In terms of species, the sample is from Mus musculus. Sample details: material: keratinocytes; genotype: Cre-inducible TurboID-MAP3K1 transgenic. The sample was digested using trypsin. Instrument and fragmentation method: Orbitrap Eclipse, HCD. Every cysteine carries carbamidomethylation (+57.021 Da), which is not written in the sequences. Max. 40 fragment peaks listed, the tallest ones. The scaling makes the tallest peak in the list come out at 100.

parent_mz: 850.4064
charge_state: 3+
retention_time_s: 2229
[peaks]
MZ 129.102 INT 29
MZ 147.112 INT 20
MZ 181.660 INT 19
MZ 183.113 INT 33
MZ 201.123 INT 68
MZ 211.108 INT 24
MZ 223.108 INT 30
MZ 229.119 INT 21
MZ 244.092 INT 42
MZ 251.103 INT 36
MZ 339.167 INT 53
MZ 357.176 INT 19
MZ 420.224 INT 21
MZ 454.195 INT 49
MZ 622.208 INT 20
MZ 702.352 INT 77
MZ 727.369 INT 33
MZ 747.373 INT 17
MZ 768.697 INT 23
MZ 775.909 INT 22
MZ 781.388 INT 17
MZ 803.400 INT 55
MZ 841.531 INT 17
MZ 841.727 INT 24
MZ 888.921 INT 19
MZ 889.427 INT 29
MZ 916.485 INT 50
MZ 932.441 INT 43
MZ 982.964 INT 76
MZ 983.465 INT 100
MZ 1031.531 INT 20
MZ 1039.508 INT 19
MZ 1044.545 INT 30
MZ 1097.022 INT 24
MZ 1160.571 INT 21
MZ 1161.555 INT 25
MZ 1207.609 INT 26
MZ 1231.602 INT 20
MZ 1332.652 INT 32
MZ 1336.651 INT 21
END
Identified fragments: 147.112 is y1 +K, 420.224 is y3 +SW, 747.373 is y6 +PTE, 1031.531 is y8 +QR, 1160.571 is y9 +E, 1231.602 is y10 +A, 1332.652 is y11 +T, 888.921 is y15++, 932.441 is y16++ +S, 982.964 is y17++ +T, 1039.508 is y18++ +I, 1097.022 is y19++ +D, 229.119 is b2 +EV, 357.176 is b3 +Q, 129.102 is y1-H2O, 211.108 is b2-H2O, 339.167 is b3-H2O, 454.195 is b4-H2O, 201.123 is a2, 244.092 is QD internal, 889.427 is y15++ iso1, 983.465 is y17++ iso1
Possible peptides: {"EVQDITSSEVETAEQRPTESWK": "very high, 99%"}
Mods: none
Theoretical neutral mass: 2548.1929 Da
Precursor mass error: +1.8 ppm
Intensity explained: 58%
Probable co-eluting peptide: SYIEYQLTPTNTNR (2+, m/z 850.42): 251.103 is b2, 702.352 is y6, 803.400 is y7, 916.485 is y8, 1044.545 is y9, 1207.609 is y10, 1336.651 is y11